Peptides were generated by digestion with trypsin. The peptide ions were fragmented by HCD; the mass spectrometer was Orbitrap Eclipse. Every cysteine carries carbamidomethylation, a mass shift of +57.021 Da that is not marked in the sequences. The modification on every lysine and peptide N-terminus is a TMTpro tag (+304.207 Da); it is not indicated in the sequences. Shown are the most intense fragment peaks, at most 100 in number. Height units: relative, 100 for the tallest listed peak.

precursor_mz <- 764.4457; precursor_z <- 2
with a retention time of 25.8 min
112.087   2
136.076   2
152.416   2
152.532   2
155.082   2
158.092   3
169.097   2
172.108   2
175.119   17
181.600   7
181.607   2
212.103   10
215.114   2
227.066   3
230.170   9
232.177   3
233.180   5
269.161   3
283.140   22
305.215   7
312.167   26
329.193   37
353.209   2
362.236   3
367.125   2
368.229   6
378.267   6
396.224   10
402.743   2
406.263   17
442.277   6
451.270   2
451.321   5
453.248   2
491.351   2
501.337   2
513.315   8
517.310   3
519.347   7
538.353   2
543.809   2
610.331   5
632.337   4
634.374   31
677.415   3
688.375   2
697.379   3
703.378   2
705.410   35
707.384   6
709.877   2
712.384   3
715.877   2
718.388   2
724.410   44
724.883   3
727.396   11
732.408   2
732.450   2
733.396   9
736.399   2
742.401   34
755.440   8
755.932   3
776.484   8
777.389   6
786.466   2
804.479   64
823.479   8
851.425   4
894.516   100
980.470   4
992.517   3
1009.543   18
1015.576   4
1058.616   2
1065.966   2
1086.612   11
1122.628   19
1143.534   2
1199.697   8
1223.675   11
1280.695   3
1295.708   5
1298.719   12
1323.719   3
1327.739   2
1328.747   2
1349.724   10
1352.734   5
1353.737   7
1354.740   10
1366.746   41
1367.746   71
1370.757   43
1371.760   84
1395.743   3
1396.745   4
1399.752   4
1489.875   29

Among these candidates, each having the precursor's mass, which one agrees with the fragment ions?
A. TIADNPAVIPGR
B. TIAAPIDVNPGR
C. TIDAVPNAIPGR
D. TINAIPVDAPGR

TIDAVPNAIPGR, choice C.

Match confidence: 99%
Assignments: 894.516 = y9, 804.479 = b5, 724.410 = y7, 329.193 = y3, 705.410 = b4, 634.374 = b3, 312.167 = y3-NH3, 283.140 = int PNA, 1122.628 = y11, 1009.543 = y10, 406.263 = b1, 175.119 = y1, 1086.612 = b8, 212.103 = int PN, 396.224 = int PNAI, 513.315 = y5, 823.479 = y8, 1199.697 = b9, 776.484 = a5, 755.440 = p-H2O++, 519.347 = b2, 305.215 = intact tag, 707.384 = y7-NH3, 442.277 = y4, 378.267 = a1, 610.331 = y6-NH3, 1015.576 = b7, 158.092 = y1-NH3, 677.415 = a4, 992.517 = y10-NH3, 755.932 = p-NH3++, 215.114 = y2-NH3, 1058.616 = a8, 786.466 = b5-H2O, 501.337 = b2-H2O, 112.087 = immonium R-NH3, 155.082 = int PG, 491.351 = a2